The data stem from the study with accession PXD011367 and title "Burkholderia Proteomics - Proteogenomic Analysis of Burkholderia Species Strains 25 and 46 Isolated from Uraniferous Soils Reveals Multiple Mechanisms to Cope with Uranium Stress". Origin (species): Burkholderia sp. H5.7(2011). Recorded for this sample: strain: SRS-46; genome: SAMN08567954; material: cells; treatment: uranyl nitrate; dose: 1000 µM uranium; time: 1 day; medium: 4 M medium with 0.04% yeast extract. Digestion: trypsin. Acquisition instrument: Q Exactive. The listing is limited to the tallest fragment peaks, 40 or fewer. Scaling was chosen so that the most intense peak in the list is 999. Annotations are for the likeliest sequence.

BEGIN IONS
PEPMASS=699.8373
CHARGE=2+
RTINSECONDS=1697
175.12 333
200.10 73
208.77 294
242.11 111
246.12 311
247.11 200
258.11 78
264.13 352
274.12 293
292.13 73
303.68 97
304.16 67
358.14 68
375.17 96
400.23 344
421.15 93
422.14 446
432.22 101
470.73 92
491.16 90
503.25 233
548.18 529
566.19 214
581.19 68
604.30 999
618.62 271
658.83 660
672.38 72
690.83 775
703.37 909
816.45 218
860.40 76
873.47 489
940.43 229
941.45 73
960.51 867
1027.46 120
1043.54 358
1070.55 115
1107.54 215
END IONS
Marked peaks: 175.12 = y1 +R; 304.16 = y2 +E; 432.22 = y3 +Q; 503.25 = y4 +A; 604.30 = y5 +T; 703.37 = y6 +V; 816.45 = y7 +L; 873.47 = y8 +G; 960.51 = y9 +S; 1107.54 = y10 +M(ox); 292.13 = b2 +QY; 1043.54 = y10-CH4SO; 274.12 = b2-H2O; 375.17 = b3-CH4SO; 421.15 = b3-H2O; 422.14 = b3-NH3; 566.19 = b5-NH3; 264.13 = a2; 690.83 = precursor-H2O 2+; 200.10 = internal AQ; 258.11 = internal QE
Sequences that fit:
#1 QYM(ox)SGLVTAQER: very strong, 99%
PTMs: oxidation on M3 | Intensity explained: 66% | Neutral mass: 1397.660 Da | Residues whose order the peaks leave open: Q1-Y2